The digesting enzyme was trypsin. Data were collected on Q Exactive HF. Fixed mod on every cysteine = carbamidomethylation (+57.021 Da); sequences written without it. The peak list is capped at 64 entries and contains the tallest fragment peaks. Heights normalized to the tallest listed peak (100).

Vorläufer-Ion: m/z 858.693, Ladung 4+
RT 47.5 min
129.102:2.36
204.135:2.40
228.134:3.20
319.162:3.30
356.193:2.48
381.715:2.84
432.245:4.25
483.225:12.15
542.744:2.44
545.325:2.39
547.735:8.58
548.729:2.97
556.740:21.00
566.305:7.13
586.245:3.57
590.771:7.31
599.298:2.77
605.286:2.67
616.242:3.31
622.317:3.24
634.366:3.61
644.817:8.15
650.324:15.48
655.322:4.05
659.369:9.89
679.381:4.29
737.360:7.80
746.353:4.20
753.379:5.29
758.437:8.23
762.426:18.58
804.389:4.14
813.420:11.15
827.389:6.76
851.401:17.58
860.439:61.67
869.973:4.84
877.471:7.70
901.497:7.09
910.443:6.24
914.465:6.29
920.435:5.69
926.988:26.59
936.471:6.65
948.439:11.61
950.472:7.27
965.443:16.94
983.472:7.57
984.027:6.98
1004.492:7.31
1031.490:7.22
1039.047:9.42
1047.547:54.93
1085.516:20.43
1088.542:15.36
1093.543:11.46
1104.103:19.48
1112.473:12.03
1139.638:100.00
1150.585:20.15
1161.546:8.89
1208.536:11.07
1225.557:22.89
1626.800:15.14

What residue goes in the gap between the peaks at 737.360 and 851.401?
Measured gap 114.041 versus residue mass 114.043: a match to asparagine (N).

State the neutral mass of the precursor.
Neutral mass = 4 × (m/z − 1.00728) = 3430.743 Da.

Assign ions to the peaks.
129.102 = y1-H2O+, 204.135 = y2+, 228.134 = int(NI), 319.162 = y3+, 356.193 = int(GAIN), 432.245 = y4+, 483.225 = b9++, 545.325 = y5+, 547.735 = b10-H2O++, 556.740 = b10++, 634.366 = y12++, 650.324 = b6+, 659.369 = y6+, 737.360 = b7+, 758.437 = y7+, 813.420 = y15++, 851.401 = b8+, 869.973 = y16++, 926.988 = y17++, 965.443 = b9+, 1039.047 = y20-NH3++, 1047.547 = y20++, 1104.103 = y21++, 1112.473 = b10+, 1139.638 = y11+, 1208.536 = b11-NH3+, 1225.557 = b11+

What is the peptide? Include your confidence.
GHLDNISNNM[Oxidation]LIGAINIDNEKPNAVVNLLN[Deamidated]GK [firm]